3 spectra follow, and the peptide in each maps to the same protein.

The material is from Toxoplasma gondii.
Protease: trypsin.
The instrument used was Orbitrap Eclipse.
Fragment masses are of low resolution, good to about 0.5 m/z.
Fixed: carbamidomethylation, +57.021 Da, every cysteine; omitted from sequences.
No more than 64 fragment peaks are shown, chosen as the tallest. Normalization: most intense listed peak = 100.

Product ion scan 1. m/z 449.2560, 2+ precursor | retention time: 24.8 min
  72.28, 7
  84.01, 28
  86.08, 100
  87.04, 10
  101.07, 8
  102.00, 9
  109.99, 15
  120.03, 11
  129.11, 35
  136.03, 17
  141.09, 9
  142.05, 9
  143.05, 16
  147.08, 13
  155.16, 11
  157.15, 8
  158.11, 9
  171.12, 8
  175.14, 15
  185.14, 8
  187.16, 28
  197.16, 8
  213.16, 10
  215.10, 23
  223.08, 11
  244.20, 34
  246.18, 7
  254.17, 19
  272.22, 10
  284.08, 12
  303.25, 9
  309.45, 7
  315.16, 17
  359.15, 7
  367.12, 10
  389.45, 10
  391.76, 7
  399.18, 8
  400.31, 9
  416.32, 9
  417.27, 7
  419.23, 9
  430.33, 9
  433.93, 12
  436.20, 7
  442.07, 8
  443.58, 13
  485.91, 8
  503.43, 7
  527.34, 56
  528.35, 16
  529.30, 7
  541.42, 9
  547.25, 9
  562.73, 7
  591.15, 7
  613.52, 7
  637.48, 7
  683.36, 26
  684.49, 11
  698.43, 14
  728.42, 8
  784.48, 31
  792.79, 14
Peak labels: y1 (147.08), y3 (315.16), y4 (430.33), y5 (527.34), y7 (683.36), y8 (784.48), b2 (215.10), b3 (272.22), y1-H2O (129.11), b2-H2O (197.16), b3-H2O (254.17), a2 (187.16), y2 or a3 (244.20), y5 isotope (528.35), y7 isotope (684.49)
Proposed sequence: ITGVPDAPK (high, 99%)

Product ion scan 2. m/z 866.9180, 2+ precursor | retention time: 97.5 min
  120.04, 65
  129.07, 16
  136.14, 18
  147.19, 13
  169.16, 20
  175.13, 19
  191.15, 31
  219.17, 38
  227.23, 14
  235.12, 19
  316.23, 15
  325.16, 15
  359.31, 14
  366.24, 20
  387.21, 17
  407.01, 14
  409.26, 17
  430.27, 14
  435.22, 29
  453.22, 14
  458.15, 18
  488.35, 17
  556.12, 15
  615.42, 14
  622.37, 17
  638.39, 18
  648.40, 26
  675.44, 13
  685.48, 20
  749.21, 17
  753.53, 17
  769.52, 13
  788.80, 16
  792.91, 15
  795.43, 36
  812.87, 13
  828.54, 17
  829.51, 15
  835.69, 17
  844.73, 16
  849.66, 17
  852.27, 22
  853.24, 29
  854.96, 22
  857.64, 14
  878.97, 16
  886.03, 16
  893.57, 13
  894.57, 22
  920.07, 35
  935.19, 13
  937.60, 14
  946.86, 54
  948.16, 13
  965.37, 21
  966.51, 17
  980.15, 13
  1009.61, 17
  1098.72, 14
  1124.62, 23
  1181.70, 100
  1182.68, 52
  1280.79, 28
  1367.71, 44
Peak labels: y1 (147.19), y3 (359.31), y4 (488.35), y5 (648.40), y6 (795.43), y7 (894.57), y8 (1009.61), y9 (1124.62), y10 (1181.70), y11 (1280.79), y12 (1367.71), b2 (219.17), b3 (366.24), b4 (453.22), y1-H2O (129.07), b4-H2O (435.22), a2 (191.15), immonium F (120.04), y10 isotope (1182.68)
Proposed sequence: AFFSVGDDVFCEVIK (high, 99%)

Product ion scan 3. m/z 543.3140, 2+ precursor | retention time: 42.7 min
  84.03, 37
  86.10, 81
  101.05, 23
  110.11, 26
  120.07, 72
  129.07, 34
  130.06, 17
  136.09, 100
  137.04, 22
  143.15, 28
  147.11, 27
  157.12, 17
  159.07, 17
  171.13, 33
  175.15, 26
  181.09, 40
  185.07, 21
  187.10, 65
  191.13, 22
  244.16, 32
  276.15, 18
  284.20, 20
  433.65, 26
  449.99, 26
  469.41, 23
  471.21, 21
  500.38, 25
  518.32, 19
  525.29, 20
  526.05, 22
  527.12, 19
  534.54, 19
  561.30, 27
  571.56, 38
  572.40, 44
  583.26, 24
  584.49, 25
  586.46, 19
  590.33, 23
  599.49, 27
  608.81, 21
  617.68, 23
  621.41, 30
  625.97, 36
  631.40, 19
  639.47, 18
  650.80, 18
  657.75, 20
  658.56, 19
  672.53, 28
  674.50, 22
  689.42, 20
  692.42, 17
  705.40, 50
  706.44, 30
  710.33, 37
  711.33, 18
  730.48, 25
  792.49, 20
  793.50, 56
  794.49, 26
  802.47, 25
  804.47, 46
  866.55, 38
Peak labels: y1 (147.11), y2 (276.15), y5 (561.30), y6 (689.42), y7 (802.47), b2 (171.13), b3 (284.20), b5 (525.29), y1-H2O (129.07), b8-H2O (792.49), a2 (143.15), p-H2O 2+ (534.54), immonium L/I (86.10)
Proposed sequence: VALLQADVEK (high, 99%)

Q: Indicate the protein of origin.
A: S1 RNA binding domain-containing protein (TGME49_286620, S8GGP0).